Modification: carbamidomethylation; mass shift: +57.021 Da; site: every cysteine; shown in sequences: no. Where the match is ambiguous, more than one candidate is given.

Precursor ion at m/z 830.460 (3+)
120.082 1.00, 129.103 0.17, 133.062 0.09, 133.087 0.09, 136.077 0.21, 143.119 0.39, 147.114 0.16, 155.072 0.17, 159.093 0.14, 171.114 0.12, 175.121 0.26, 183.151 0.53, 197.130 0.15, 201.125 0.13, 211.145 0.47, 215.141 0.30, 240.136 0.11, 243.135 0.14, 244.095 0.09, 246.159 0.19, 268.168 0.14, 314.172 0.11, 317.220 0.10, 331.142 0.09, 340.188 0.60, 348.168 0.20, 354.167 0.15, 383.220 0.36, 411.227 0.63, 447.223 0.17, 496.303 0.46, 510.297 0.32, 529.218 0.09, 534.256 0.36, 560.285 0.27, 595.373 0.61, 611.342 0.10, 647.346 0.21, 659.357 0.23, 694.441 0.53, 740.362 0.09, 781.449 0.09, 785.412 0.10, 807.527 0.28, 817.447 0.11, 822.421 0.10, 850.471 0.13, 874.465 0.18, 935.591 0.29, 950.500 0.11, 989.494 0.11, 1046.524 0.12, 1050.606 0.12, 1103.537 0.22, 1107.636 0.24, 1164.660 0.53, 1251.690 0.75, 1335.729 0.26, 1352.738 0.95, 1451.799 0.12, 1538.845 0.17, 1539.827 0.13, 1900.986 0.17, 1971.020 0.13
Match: AVPLEAVTGLSVTSGGDQLVVLHAR
Chance of being right: 99%
Lower-ranked matches: none
Molecular formula: C109H185N31O35 | Calculated monoisotopic mass: 2488.3649 Da | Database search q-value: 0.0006 | Protein match: Unconventional myosin-Ig (MYO1G, B0I1T2) | Residues: 910-934 | Observed mass: 2488.358 Da | Stretches of unproven order: A1-V2, L4-E5, A6-T8, G9-L10
Peak labels:
143.119 → a2
171.114 → b2
175.121 → y1
183.151 → internal PL-CO
197.130 → internal VP
201.125 → internal VT
211.145 → internal PL
215.141 → internal LE-CO
243.135 → internal LE
244.095 → internal DQ
246.159 → y2
268.168 → b3
314.172 → internal LEA
340.188 → internal PLE
383.220 → y3
411.227 → internal PLEA
496.303 → y4
510.297 → b5
595.373 → y5
611.342 → internal PLEAVT
694.441 → y6
781.449 → b8
807.527 → y7
935.591 → y8
1050.606 → y9
1107.636 → y10
1164.660 → y11
1251.690 → y12
1352.738 → y13
1451.799 → y14
1538.845 → y15

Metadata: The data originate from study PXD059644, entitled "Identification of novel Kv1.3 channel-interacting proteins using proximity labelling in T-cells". The origin of the sample is Homo sapiens. Recorded for this sample: strain: Jurkat clone E6-1; material: cells; medium: RPMI-1640 with 10% FBS. Digestion was done with trypsin. Mass spectrometer used: Q Exactive. Fragments with a clear isotope pattern were recalculated as singly charged ions.